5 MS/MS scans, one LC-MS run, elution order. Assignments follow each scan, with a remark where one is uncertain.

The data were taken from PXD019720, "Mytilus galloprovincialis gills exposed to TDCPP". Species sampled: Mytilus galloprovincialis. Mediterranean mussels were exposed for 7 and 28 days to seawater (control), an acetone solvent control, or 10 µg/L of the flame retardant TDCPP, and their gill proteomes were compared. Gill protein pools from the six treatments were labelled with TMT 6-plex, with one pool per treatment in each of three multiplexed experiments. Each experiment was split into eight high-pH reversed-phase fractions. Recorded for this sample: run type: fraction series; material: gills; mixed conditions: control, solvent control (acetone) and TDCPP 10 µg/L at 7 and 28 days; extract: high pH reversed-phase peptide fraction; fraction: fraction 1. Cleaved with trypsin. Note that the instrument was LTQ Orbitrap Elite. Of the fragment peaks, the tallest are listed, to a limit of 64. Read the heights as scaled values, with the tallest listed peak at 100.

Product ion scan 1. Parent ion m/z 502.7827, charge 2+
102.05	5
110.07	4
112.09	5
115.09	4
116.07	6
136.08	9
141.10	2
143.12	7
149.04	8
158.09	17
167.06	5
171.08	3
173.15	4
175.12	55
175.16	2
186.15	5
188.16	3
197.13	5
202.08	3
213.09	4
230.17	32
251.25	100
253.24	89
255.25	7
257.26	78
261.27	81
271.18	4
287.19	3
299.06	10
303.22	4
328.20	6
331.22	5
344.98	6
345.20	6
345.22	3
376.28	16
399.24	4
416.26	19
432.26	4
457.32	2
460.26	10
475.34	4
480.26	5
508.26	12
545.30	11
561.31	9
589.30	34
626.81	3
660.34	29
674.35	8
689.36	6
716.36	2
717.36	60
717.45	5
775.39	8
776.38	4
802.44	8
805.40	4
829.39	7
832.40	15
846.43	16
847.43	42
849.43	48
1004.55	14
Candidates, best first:
  [TMT6plex]-TEEAGLR 0.95
Source protein: Rootletin (MGAL_10B030738, A0A8B6DTX0)
Interpreted peaks: {"102.05": "immonium E", "112.09": "immonium R-NH3", "158.09": "y1-NH3", "175.12": "y1", "230.17": "intact tag", "271.18": "y2-NH3", "303.22": "a1", "328.20": "y3-NH3", "331.22": "b1", "345.22": "y3", "399.24": "y4-NH3", "416.26": "y4", "432.26": "a2", "460.26": "b2", "545.30": "y5", "561.31": "a3", "589.30": "b3", "660.34": "b4", "674.35": "y6", "689.36": "a5", "717.36": "b5", "1004.55": "prec"}

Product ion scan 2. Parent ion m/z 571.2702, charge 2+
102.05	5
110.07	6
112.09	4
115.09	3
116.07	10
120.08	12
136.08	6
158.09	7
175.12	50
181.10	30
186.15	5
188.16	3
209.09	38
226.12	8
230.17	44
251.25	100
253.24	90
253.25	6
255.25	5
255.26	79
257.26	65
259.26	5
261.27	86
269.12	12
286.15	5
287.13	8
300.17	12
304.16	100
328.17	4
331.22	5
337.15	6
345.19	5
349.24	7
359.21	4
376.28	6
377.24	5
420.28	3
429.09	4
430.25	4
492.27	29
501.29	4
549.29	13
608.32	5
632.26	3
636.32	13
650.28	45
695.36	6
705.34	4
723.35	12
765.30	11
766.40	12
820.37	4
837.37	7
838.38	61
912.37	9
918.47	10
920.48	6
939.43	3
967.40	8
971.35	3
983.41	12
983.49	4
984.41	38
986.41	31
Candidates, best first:
  [TMT6plex]-FDGSSDER 0.95
Source protein: Ig-like domain-containing protein (MGAL_10B014430, A0A8B6GQQ8)
Interpreted peaks: {"102.05": "immonium E", "112.09": "immonium R-NH3", "120.08": "immonium F", "158.09": "y1-NH3", "175.12": "y1", "230.17": "intact tag", "286.15": "y2-H2O", "287.13": "y2-NH3", "304.16": "y2", "349.24": "a1", "377.24": "b1", "492.27": "b2", "549.29": "b3", "608.32": "a4", "632.26": "y6-H2O", "636.32": "b4", "650.28": "y6", "695.36": "a5", "705.34": "b5-H2O", "723.35": "b5", "765.30": "y7", "820.37": "b6-H2O", "838.38": "b6"}

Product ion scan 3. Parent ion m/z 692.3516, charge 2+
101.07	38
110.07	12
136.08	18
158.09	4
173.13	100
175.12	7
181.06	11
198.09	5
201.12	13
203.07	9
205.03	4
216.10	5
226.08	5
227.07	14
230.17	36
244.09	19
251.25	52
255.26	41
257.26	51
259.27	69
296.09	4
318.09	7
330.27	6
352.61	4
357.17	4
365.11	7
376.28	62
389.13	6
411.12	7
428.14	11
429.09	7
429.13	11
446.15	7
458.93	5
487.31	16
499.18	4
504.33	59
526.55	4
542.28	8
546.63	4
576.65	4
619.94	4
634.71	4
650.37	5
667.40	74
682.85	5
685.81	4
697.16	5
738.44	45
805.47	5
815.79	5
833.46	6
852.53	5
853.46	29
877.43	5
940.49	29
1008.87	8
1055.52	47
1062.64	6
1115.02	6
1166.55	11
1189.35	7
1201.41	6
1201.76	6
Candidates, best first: not identified

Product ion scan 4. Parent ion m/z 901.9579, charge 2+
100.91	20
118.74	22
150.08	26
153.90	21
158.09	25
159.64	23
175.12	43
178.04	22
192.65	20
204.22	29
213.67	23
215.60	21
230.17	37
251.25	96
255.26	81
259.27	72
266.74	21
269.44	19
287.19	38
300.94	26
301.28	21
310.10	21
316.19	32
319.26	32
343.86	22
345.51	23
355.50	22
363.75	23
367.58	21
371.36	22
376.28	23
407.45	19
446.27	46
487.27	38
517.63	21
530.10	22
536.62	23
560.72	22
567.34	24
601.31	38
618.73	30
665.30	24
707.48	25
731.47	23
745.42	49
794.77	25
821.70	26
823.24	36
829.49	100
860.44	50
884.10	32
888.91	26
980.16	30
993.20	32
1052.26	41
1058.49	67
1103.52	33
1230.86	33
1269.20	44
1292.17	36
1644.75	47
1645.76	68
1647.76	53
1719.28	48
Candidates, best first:
  [TMT6plex]-GAENVQDDLADSLAR 0.95
Interpreted peaks: {"158.09": "y1-NH3", "175.12": "y1", "230.17": "intact tag", "287.19": "b1", "446.27": "y4", "487.27": "b3", "601.31": "b4", "745.42": "y7", "860.44": "y8", "1058.49": "b8", "1103.52": "y10"}

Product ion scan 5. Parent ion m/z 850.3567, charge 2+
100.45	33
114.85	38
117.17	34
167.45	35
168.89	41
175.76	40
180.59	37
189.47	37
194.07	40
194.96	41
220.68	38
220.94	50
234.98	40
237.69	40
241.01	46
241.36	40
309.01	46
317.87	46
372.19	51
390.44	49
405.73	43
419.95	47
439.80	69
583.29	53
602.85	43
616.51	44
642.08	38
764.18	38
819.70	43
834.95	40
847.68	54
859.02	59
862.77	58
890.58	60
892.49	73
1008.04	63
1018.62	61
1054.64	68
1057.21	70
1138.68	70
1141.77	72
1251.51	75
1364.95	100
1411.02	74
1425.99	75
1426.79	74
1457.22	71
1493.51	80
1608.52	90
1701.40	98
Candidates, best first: unidentified